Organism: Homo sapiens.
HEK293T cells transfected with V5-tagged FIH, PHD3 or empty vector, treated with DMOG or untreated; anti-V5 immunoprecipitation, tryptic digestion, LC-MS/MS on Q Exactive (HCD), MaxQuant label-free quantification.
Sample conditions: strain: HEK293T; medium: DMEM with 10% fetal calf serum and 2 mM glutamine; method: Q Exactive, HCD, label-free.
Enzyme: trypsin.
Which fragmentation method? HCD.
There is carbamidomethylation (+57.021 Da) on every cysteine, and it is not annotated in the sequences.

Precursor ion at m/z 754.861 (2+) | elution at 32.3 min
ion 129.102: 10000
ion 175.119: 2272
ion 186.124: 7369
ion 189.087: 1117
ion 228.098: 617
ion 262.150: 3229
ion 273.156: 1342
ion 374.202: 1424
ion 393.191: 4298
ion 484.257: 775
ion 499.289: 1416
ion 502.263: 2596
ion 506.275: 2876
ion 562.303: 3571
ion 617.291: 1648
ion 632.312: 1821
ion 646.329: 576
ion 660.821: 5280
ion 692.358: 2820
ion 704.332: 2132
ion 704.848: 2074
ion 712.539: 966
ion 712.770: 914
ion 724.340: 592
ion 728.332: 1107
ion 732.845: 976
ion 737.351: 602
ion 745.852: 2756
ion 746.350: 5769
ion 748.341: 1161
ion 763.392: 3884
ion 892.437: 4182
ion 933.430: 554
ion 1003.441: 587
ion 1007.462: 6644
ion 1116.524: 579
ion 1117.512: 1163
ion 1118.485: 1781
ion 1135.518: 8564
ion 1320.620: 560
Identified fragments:
y9	1135.518
int(GK)	186.124
y8	1007.462
prec-NH3^2	746.350
y11^2	660.821
y3	393.191
y7	892.437
y6	763.392
y2	262.150
y4	506.275
y5	692.358
prec-H2O^2	745.852
b5	502.263
y1	175.119
y12^2	704.332
y10^2	632.312
y9-NH3	1118.485
b6	617.291
b4	374.202
int(SGK)	273.156
y9-H2O	1117.512
b2	189.087
b5-H2O	484.257
b3-H2O	228.098
b9	1003.441
b10	1116.524
y11	1320.620
Proposed sequence: TSGKQDEAWIMSR
Probability correct: 99%
Modifications: none
Precursor neutral mass: 1507.707 Da
Order not fixed by the main ion series: none